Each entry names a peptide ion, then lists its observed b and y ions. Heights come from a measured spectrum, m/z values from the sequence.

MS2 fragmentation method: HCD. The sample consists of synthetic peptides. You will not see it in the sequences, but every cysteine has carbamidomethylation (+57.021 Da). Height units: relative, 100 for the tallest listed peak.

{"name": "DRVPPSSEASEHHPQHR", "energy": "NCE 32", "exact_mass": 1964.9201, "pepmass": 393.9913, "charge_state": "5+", "mz": [175.119,269.148,272.135,312.178,337.678,370.190,371.204,406.207,440.236,468.257,500.231,514.244,537.289,549.763,614.284,657.800,674.348,701.316,811.407,1027.482], "ab": [27,10,62,9,5,3,100,8,13,3,4,13,83,17,9,3,17,8,4,3], "ion": ["y1","y4^2","b2","y2","y5^2","b7^2","b3","y6^2","y3","b4","y13^3","y8^2","y4","y9^2","y10^2","y11^2","y5","y12^2","y6","y8"]}

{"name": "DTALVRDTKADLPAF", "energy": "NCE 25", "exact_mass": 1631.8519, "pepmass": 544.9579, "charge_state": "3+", "mz": [166.086,217.082,237.123,288.119,334.176,401.203,447.260,500.271,500.775,536.293,567.301,593.807,616.835,633.324,650.349,656.373,673.377,698.875,708.896,734.394,759.420,771.400,872.447,1000.542,1071.579], "ab": [100,14,4,9,14,9,1,4,1,2,1,6,13,2,54,3,14,5,40,88,2,3,8,1,1], "ion": ["y1","b2","y2","b3","y3","b4","y4","b5","b9^2","b10^2","y10^2","b11^2","y11^2","y6","b12^2","b6","y12^2","b13^2","y13^2","b14^2","y14^2","b7","b8","b9","b10"]}

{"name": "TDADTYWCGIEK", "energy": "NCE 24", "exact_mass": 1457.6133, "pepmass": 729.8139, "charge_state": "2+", "mz": [147.113,217.082,276.155,288.119,389.239,403.146,446.261,478.221,504.194,528.745,606.292,621.777,667.257,679.290,792.371,853.336,955.434,1013.367,1056.482,1070.388,1171.509,1183.472,1242.546,1312.515,1357.573], "ab": [14,83,21,36,3,41,28,3,28,3,44,12,22,2,100,8,71,4,47,2,42,4,48,3,4], "ion": ["y1","b2","y2","b3","y3","b4","y4","y7^2","b5","y8^2","y5","y10^2","b6","y11^2","y6","b7","y7","b8","y8","b9","y9","b10","y10","b11","y11"]}

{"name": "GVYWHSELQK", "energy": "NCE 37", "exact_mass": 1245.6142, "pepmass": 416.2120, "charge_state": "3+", "mz": [147.113,157.097,275.171,322.153,371.198,388.255,517.298,604.330,741.389], "ab": [100,41,27,65,44,45,22,73,63], "ion": ["y1","b2","y2","b5^2","y6^2","y3","y4","y5","y6"]}

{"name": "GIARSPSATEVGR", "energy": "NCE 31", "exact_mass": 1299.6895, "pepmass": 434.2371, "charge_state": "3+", "mz": [171.113,175.119,232.140,242.150,243.145,281.153,291.672,331.209,335.188,370.706,398.251,408.714,421.230,452.230,460.251,485.283,530.281,561.299,565.799,632.336,669.368,719.368,740.405,816.421,841.453,903.453,970.495], "ab": [7,10,16,1,1,3,3,47,1,1,5,1,1,1,36,8,5,39,100,16,14,7,17,4,3,4,2], "ion": ["b2","y1","y2","b3","b5^2","y5^2","b6^2","y3","b7^2","b8^2","b4","y8^2","b9^2","y9^2","y4","b5","y10^2","y5","y11^2","y6","b7","y7","b8","y8","b9","y9","b10"]}

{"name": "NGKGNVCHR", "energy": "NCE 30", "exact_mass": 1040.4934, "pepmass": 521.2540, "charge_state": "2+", "mz": [172.072,175.119,300.167,312.178,357.188,371.674,435.722,464.233,471.231,472.209,570.299,571.277,685.320,730.330,742.341,867.389,870.436,927.458], "ab": [3,28,3,7,3,3,38,34,2,18,2,10,16,2,100,4,7,2], "ion": ["b2","y1","b3","y2","b4","y6^2","y7^2","y8^2","b5","y3","b6","y4","y5","b7","y6","b8","y7","y8"]}

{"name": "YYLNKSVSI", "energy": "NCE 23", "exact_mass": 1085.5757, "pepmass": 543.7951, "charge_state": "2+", "mz": [132.102,219.134,318.202,327.134,380.732,405.234,440.218,462.263,478.248,533.329,554.261,647.372,682.356,760.456,769.388,868.456,923.520,955.488], "ab": [13,40,1,48,3,1,7,4,6,6,2,27,3,100,4,28,18,18], "ion": ["y1","y2","y3","b2","y7^2","y4","b3","y8^2","b8^2","y5","b4","y6","b5","y7","b6","b7","y8","b8"]}

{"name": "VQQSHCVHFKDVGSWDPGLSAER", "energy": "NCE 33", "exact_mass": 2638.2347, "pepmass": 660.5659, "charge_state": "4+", "mz": [175.119,228.134,356.193,365.198,375.199,422.712,462.231,562.259,575.315,580.284,599.283,632.336,637.625,683.820,729.389,733.354,761.865,779.367,805.381,839.383,844.416,898.420,955.934,976.442,1123.510], "ab": [15,19,8,94,11,5,52,6,24,5,6,65,10,8,100,10,8,5,19,11,11,9,20,5,4], "ion": ["y1","b2","b3","y7^2","y3","y8^2","y4","b9^2","y5","b5","b15^3","y6","b16^3","b11^2","y7","b12^2","b13^2","b21^3","b14^2","b7","y8","b15^2","b16^2","b8","b9"]}